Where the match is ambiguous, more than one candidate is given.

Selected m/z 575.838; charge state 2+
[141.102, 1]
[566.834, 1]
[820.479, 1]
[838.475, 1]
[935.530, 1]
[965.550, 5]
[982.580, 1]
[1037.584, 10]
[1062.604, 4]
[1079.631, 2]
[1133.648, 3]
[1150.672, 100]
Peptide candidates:
  APPERLRQAL (90%)
Modified residues: none; Molecular formula: C50H87N17O14; Cleavages seen: 3 of 9; Protein: Tumor necrosis factor alpha-induced protein 2 (TNFAIP2, Q03169); Residues: 146-155; Measured neutral mass: 1149.661 Da; Stretches of unproven order: P3-R7, Q8-L10
Matched peaks:
m/z 1150.672: parent
m/z 965.550: y8-NH3
m/z 1062.604: y9-NH3
m/z 1079.631: y9
m/z 982.580: y8
m/z 820.479: b7
m/z 141.102: a2
m/z 566.834: parent-H2O^2

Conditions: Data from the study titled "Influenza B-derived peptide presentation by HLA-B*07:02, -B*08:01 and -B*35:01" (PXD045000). The sample derives from Homo sapiens. The sample: strain: C1R.B*07:02; material: B-lymphoblastoid cells; genotype: transfected with HLA-B*07:02; treatment: uninfected; extract: HLA class I peptides immunopurified with W6/32 antibody; fraction: pool 3. The peptides were measured without protease digestion. The mass spectrometer was Q Exactive.